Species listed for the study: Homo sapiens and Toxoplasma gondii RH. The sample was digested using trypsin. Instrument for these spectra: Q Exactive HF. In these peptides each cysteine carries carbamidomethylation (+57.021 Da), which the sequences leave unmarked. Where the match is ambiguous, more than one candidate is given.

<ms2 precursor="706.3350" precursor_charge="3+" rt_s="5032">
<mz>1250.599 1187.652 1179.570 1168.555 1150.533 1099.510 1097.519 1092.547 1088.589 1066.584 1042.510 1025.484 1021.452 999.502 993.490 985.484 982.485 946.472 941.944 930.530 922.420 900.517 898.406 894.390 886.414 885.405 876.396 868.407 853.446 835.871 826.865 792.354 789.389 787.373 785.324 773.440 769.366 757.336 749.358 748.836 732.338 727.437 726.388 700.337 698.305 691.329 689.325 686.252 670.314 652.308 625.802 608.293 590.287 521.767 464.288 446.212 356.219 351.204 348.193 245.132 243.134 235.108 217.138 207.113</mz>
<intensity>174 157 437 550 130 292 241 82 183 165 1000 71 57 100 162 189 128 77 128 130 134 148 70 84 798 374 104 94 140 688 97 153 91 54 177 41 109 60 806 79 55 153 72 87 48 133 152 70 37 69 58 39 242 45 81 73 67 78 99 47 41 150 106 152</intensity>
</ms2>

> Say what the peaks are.
652.308,y5
749.358,y6
886.414,y7
985.484,y8
1042.510,y9
1179.570,y10
590.287,y10²⁺
1250.599,y11
625.802,y11²⁺
691.329,y12²⁺
748.836,y13²⁺
792.354,y14²⁺
835.871,y15²⁺
885.405,y16²⁺
941.944,y17²⁺
235.108,b2
348.193,b3
732.338,y6-NH3
868.407,y7-H2O
1025.484,y9-NH3
826.865,y15-H2O²⁺
876.396,y16-H2O²⁺
898.406,b17-H2O²⁺
207.113,a2
700.337,p-H2O³⁺

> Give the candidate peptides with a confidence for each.
SFLVSSDMAHGVHPNYAER
Certainty: high, 99%

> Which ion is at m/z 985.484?
The ion at m/z 985.484 is y8, corresponding to the last 8 residues (VHPNYAER), charge 1+.

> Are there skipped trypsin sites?
Missed cleavages: none.

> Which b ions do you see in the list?
b2 and b3.

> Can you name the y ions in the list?
y5, y6, y7, y8, y9, y10, y11, y12, y13, y14, y15, y16 and y17.